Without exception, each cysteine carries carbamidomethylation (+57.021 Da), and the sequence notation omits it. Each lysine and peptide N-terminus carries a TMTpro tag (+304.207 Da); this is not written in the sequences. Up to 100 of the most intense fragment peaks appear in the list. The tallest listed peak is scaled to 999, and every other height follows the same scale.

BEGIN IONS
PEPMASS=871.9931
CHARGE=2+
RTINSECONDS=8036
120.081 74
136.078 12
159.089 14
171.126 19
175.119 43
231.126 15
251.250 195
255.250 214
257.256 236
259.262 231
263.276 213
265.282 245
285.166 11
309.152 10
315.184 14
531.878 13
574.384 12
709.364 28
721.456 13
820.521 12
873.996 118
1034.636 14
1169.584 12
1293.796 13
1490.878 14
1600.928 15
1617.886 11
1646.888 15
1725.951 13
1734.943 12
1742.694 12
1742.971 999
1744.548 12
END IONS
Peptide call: AVVFVVDSATFQR
Confidence: 0.90
Modified residues: only the fixed ones
Precursor error: +1.7 ppm
Bonds covered: 5 of 12
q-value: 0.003
Precursor neutral mass: 1741.972 Da
Peak annotations: imm. F at 120.081; y1 at 175.119; y2-H2O at 285.166; b3 at 574.384; y6 at 709.364; b4 at 721.456; b5 at 820.521; b7 at 1034.636; y10 at 1169.584; precursor at 1742.971

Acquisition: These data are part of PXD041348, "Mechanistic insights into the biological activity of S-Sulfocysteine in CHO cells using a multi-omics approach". The analysed material came from Cricetulus griseus. Sample details: run type: fraction series; strain: CHO-K1 GS; material: cells; extract: tryptic peptides, high pH reversed-phase fraction; fraction: fraction 4. Proteins were proteolysed with trypsin. Instrument for these spectra: timsTOF Pro.